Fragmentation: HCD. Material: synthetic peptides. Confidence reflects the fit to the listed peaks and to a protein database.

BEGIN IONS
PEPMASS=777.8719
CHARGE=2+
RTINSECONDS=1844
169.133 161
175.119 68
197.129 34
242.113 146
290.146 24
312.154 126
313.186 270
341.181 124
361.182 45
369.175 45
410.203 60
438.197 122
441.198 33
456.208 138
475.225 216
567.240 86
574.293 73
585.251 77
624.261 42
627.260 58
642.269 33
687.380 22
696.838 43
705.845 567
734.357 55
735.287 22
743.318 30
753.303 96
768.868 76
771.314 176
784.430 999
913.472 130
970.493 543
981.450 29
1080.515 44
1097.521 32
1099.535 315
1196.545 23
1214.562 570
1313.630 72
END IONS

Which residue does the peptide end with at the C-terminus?
Arginine [R].

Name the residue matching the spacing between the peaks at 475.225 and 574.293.
Spacing 99.068 -> valine (V), residue mass 99.068.

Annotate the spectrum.
169.133,internal PV-CO
175.119,y1
197.129,internal PV
242.113,b3
290.146,y2
312.154,internal PVD
313.186,a4
341.181,b4
361.182,y3
369.175,internal GPVD
438.197,b5-H2O
441.198,internal PVDE
456.208,b5
475.225,y4
567.240,b6-H2O
574.293,y5
585.251,b6
624.261,b7-H2O
627.260,internal PVDEGE
642.269,b7
687.380,y6
696.838,y13-H2O(2+)
705.845,y13(2+)
734.357,y14(2+)
743.318,a8
753.303,b8-H2O
768.868,prec-H2O(2+)
771.314,b8
784.430,y7
913.472,y8
970.493,y9
981.450,b10
1080.515,b11
1099.535,y10
1196.545,y11-H2O
1214.562,y11
1313.630,y12

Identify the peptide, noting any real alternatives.
* SGPVDEGEPLVNADR - high, 99%

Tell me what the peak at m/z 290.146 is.
m/z 290.146 corresponds to y2, i.e. the last 2 residues (DR), charge 1+.

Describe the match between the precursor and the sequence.
Error in ppm: -1.9 (calculated m/z 777.8734).

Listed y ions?
y1, y2, y3, y4, y5, y6, y7, y8, y9, y10, y11, y12, y13 and y14.